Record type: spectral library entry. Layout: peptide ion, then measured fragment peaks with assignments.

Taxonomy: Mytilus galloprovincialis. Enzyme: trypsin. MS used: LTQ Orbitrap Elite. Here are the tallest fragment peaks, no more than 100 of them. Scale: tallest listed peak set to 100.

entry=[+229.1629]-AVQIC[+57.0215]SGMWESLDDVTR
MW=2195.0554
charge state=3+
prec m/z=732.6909
    159.092 = 40 "immonium W"
    170.060 = 16
    175.119 = 25 "y1"
    230.169 = 39 "cleaved tag"
    253.241 = 38
    253.254 = 39
    255.248 = 42
    255.260 = 35
    257.254 = 31
    257.268 = 41
    259.261 = 41
    261.268 = 42
    301.207 = 18 "b1"
    375.234 = 25 "y3"
    400.275 = 26 "b2"
    490.259 = 23 "y4"
    528.333 = 100 "b3"
    641.418 = 45 "b4"
    934.438 = 30 "y8"
    945.493 = 37 "b7"
$$$$
Assignment confidence: 99%

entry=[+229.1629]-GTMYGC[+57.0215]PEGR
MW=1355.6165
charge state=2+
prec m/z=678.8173
    112.087 = 2 "immonium R-17"
    115.087 = 1
    116.070 = 1
    133.043 = 4 "immonium C(cam)"
    136.076 = 4 "immonium Y"
    158.092 = 4 "y1-17"
    172.108 = 2
    173.093 = 1
    175.119 = 7 "y1"
    188.160 = 2
    199.108 = 5
    215.114 = 2 "y2-17"
    218.060 = 1
    227.103 = 6
    230.171 = 9 "cleaved tag"
    232.141 = 12 "y2"
    251.248 = 18
    253.255 = 15
    255.261 = 16
    257.256 = 19
    259.197 = 2 "a1"
    259.263 = 20
    259.275 = 13
    261.269 = 19
    267.117 = 1
    284.125 = 2 "int(PEG)"
    287.192 = 3 "b1"
    301.151 = 2
    326.147 = 1
    344.213 = 1
    360.245 = 3 "a2"
    381.123 = 1 "int(YGC[+57.0215])"
    387.134 = 1 "int(C[+57.0215]PE)"
    388.240 = 6 "b2"
    398.204 = 2
    423.200 = 2
    441.210 = 10 "y4-17"
    446.310 = 2
    458.236 = 4 "y4"
    491.285 = 3 "a3"
    519.280 = 13 "b3"
    601.241 = 2 "y5-17"
    654.350 = 3 "a4"
    662.448 = 1
    675.289 = 4 "y6"
    682.344 = 7 "b4"
    733.482 = 3
    736.495 = 2
    739.366 = 11 "b5"
    808.384 = 2
    838.354 = 3 "y7"
    871.403 = 11 "a6"
    890.608 = 100
    899.397 = 6 "b6"
    969.391 = 3 "y8"
    1070.437 = 2 "y9"
    1097.723 = 1
    1127.460 = 2
    1155.467 = 1
    1181.472 = 3
    1184.488 = 1
    1198.498 = 5
    1199.501 = 16
    1201.507 = 1
    1202.506 = 7
    1356.623 = 5 "prec"
$$$$
Assignment confidence: 99%

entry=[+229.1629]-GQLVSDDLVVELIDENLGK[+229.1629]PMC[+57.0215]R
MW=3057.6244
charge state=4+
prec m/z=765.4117
    104.291 = 2
    124.831 = 3
    143.015 = 3
    164.793 = 2
    171.149 = 8 "int(VV-28)"
    174.210 = 3
    175.119 = 5 "y1"
    181.445 = 3
    190.956 = 3
    197.643 = 3
    199.144 = 3 "int(VV)"
    201.124 = 7 "int(DL-28)"
    203.067 = 3 "int(SD)"
    213.281 = 3
    215.138 = 10 "int(EL-28)"
    229.118 = 15 "int(DL)"
    230.170 = 17 "cleaved tag"
    231.061 = 3 "int(DD)"
    237.025 = 2
    243.133 = 5 "int(EL)"
    245.077 = 3 "int(DE)"
    251.247 = 11
    253.241 = 15
    254.507 = 3
    255.248 = 12
    255.260 = 13
    257.254 = 15
    257.267 = 12
    259.261 = 12
    260.636 = 4
    261.269 = 9
    278.903 = 3
    298.140 = 3
    305.168 = 3
    314.206 = 3
    318.092 = 14 "int(SDD)"
    318.123 = 3 "y2-17"
    328.187 = 4 "int(DLV)"
    332.040 = 3
    342.202 = 4 "int(VEL)"
    387.254 = 4 "a2"
    415.249 = 18 "b2"
    415.287 = 4 "int(GK[+229.1629])"
    446.921 = 3
    455.161 = 3
    469.678 = 3
    475.122 = 3
    500.338 = 10 "a3"
    501.487 = 4
    509.404 = 3
    528.332 = 50 "b3"
    532.036 = 3
    533.244 = 4
    543.383 = 3
    550.151 = 3
    563.243 = 12 "y4"
    568.597 = 4
    580.241 = 3
    627.401 = 31 "b4"
    667.346 = 4 "y9^2"
    714.434 = 5 "b5"
    724.994 = 3
    725.363 = 6
    737.730 = 6
    782.403 = 5 "y18^3"
    808.714 = 4
    829.461 = 9 "b6"
    832.084 = 4
    859.636 = 4
    872.501 = 6
    873.948 = 6
    905.638 = 4
    944.486 = 100 "b7"
    952.493 = 5
    953.292 = 4
    977.513 = 7 "y6"
    1029.570 = 4 "a8"
    1050.403 = 4
    1052.988 = 4
    1057.569 = 33 "b8"
    1156.634 = 11 "b9"
    1280.969 = 6
    1331.531 = 4
    1334.684 = 5
    1366.706 = 4
    1372.564 = 7
    1393.760 = 4
    1395.611 = 5
    1404.654 = 7
    1405.686 = 5
    1439.725 = 5
    1476.383 = 5
    1529.608 = 5
    1532.908 = 5
    1628.155 = 5
    1684.658 = 5
    1794.817 = 5
    1825.346 = 5
    1917.744 = 6
    1936.100 = 6
$$$$
Assignment confidence: 99%

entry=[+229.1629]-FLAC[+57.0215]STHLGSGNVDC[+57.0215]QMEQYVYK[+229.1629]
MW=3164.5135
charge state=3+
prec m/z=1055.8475
    101.071 = 4 "immonium Q"
    110.071 = 79 "immonium H"
    133.043 = 8 "immonium C(cam)"
    136.076 = 6 "immonium Y"
    173.150 = 4
    178.064 = 3
    184.109 = 2
    186.153 = 3
    194.080 = 3
    223.156 = 4 "int(HL-28)"
    230.170 = 49 "cleaved tag"
    235.145 = 3
    239.115 = 4 "int(TH)"
    251.151 = 5 "int(HL)"
    253.242 = 48
    253.254 = 100
    255.248 = 20
    255.261 = 24
    257.268 = 21
    258.109 = 5 "int(EQ)"
    259.274 = 30
    264.135 = 3 "int(QY-28)"
    276.066 = 3 "int(DC[+57.0215])"
    289.098 = 7 "int(C[+57.0215]Q)"
    292.130 = 2 "int(QY)"
    310.179 = 2
    349.243 = 12 "a1"
    350.204 = 2
    375.313 = 3
    376.276 = 28 "y1"
    377.239 = 21 "b1"
    387.198 = 2
    389.149 = 4 "int(QME)"
    404.125 = 5 "int(DC[+57.0215]Q)"
    412.182 = 3
    414.914 = 2
    415.193 = 3
    420.137 = 2 "int(C[+57.0215]QM)"
    421.172 = 4 "int(EQY)"
    462.328 = 4 "a2"
    490.323 = 29 "b2"
    514.763 = 3 "b7-18^2"
    530.221 = 3
    539.340 = 55 "y2"
    561.360 = 22 "b3"
    580.310 = 5 "b8^2"
    608.823 = 3 "b9^2"
    618.346 = 2
    630.381 = 4
    638.408 = 27 "y3"
    642.302 = 3
    654.362 = 2
    665.336 = 2
    670.939 = 2
    693.394 = 5 "a4"
    717.415 = 3
    720.388 = 3
    721.391 = 26 "b4"
    738.370 = 3
    760.737 = 2
    780.428 = 9 "a5"
    787.404 = 5 "b13^2"
    790.409 = 7 "b5-18"
    801.471 = 22 "y4"
    808.423 = 31 "b5"
    825.453 = 2
    845.417 = 3
    865.438 = 9
    881.476 = 26 "a6"
    891.461 = 33 "b6-18"
    908.463 = 3
    909.470 = 75 "b6"
    911.466 = 6
    912.500 = 7 "y5-17"
    924.440 = 2
    925.426 = 4
    929.528 = 10 "y5"
    941.401 = 3
    1018.533 = 29 "a7"
    1023.536 = 2
    1028.510 = 3 "b7-18"
    1046.529 = 42 "b7"
    1058.568 = 10 "y6"
    1060.637 = 3
    1109.358 = 3
    1151.395 = 3
    1159.604 = 6 "b8"
    1180.711 = 3
    1189.610 = 9 "y7"
    1309.025 = 3
    1367.941 = 3
    1426.563 = 3
    1474.729 = 15 "b12"
    1475.709 = 3
    1558.484 = 4
    1592.713 = 4
    1688.805 = 5
    1749.270 = 3
    1762.089 = 3
    1768.657 = 3
$$$$
Assignment confidence: 99%